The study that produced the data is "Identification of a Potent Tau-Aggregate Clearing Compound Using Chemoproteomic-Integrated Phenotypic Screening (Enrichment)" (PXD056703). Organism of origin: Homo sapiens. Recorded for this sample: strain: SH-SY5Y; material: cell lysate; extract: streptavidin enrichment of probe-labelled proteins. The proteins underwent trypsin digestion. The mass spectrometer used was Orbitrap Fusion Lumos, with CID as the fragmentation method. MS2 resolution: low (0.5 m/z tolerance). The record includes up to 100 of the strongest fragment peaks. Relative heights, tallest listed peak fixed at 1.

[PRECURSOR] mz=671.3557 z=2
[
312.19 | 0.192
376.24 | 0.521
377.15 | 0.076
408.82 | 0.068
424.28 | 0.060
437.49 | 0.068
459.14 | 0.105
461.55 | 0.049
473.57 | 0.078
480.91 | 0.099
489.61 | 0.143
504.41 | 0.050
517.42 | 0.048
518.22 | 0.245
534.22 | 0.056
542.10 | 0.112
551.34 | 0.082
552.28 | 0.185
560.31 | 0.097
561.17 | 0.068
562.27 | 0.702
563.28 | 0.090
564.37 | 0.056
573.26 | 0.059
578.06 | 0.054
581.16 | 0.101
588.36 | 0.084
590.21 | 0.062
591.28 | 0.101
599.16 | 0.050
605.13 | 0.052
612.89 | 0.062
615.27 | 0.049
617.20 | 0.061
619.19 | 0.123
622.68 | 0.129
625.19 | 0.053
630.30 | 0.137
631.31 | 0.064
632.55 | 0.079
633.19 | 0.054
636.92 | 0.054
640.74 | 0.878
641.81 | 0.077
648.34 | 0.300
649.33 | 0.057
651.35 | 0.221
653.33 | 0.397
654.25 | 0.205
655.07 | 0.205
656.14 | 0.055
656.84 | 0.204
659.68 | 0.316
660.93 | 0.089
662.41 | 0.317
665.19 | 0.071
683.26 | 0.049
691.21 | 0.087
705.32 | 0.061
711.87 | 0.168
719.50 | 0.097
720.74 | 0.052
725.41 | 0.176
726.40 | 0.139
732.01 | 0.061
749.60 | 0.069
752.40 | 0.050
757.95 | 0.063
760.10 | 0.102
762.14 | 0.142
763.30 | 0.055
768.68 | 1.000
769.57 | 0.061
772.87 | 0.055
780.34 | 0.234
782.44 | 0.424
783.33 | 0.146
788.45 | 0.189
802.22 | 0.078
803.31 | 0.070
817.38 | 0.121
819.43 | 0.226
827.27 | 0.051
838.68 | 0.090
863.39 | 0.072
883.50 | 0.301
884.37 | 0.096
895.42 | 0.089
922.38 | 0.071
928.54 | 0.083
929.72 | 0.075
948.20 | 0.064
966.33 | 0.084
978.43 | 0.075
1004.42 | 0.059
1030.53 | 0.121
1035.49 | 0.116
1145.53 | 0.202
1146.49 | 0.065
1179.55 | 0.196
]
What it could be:
1. PVDFTGYWK(tmt) - firm, 99%
PTMs: a TMT 6/10/11-plex tag on K9 | Molecular formula: C63[13C]4H93N12[15N]O16 | Precursor error: +0.1 ppm | Cleavages seen: 7 of 8 | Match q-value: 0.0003 | Neutral mass: 1340.697 Da | Residues whose order the peaks leave open: P1-V2
Fragment ions: 312.19 (b3), 376.24 (y1), 377.15 (y1 isotope), 459.14 (b4), 560.31 (b5), 562.27 (y2), 563.28 (y2 isotope), 573.26 (y7^2), 617.20 (b6), 662.41 (p-18^2), 725.41 (y3), 780.34 (b7), 782.44 (y4), 783.33 (y4 isotope), 883.50 (y5), 884.37 (y5 isotope), 966.33 (b8), 1030.53 (y6), 1145.53 (y7), 1146.49 (y7 isotope)